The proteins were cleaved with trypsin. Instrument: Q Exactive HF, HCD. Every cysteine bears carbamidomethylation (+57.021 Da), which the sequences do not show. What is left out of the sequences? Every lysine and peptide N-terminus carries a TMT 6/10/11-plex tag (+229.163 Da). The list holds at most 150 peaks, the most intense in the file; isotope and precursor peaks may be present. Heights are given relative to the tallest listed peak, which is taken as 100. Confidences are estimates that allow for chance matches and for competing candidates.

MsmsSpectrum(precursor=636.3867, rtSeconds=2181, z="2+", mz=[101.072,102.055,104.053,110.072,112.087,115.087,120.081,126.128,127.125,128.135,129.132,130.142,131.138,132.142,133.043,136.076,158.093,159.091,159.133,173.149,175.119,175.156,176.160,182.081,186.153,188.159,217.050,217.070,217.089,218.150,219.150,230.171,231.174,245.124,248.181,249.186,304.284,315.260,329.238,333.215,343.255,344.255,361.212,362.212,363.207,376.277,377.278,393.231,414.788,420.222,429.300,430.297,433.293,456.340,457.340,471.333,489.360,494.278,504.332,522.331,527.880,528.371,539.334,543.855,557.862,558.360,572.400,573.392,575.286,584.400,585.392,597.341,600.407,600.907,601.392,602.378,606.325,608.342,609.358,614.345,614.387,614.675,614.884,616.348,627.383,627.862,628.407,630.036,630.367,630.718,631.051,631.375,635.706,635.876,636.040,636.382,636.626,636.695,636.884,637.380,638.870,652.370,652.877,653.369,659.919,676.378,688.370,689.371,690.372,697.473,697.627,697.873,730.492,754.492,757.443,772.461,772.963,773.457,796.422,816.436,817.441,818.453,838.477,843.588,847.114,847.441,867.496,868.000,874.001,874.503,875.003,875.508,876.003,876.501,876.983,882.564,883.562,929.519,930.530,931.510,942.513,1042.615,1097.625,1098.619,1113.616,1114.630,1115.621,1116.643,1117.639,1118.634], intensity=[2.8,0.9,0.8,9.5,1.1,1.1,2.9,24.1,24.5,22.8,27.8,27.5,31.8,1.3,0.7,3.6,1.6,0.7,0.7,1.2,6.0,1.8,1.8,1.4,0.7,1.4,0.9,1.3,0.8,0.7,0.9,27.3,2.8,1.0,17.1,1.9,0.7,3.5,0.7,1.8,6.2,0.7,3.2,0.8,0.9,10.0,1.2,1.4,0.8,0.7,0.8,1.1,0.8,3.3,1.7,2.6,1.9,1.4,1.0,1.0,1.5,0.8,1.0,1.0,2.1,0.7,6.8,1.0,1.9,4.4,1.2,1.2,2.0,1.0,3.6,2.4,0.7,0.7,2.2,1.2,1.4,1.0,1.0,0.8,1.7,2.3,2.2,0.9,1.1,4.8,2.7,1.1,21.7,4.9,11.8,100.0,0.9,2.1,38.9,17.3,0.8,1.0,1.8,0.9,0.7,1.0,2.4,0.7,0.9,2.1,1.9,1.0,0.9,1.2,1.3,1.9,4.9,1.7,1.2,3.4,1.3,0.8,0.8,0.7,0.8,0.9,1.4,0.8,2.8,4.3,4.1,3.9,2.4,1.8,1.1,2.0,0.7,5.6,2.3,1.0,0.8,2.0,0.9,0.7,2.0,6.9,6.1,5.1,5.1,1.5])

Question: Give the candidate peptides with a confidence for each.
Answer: LLQLGQQSR [confident]

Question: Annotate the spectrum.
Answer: 101.072 [Q immonium]; 112.087 [R-NH3 immonium]; 126.128 [reporter ion]; 127.125 [reporter ion]; 128.135 [reporter ion]; 129.132 [reporter ion]; 130.142 [reporter ion]; 131.138 [reporter ion]; 132.142 [reporter ion isotope]; 158.093 [y1-NH3+]; 175.119 [y1+]; 230.171 [tag ion]; 231.174 [tag ion isotope]; 245.124 [y2-NH3+]; 315.260 [a1+]; 343.255 [b1+]; 344.255 [b1+ isotope]; 456.340 [b2+]; 457.340 [b2+ isotope]; 575.286 [y5+]; 584.400 [b3+]; 627.383 [precursor-H2O++]; 688.370 [y6+]; 689.371 [y6+ isotope]; 816.436 [y7+]; 817.441 [y7+ isotope]; 882.564 [b6+]; 883.562 [b6+ isotope]; 929.519 [y8+]; 930.530 [y8+ isotope]

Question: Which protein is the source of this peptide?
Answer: Plakophilin-3 (Pkp3, D3ZJ50), residues 79 to 87.

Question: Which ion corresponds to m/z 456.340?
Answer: Identity of m/z 456.340: b2+ - the first 2 residues (LL), charge 1+.

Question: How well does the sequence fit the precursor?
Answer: +2.2 ppm, based on a calculated m/z of 636.3853.

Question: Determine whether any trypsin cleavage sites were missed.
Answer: There are none.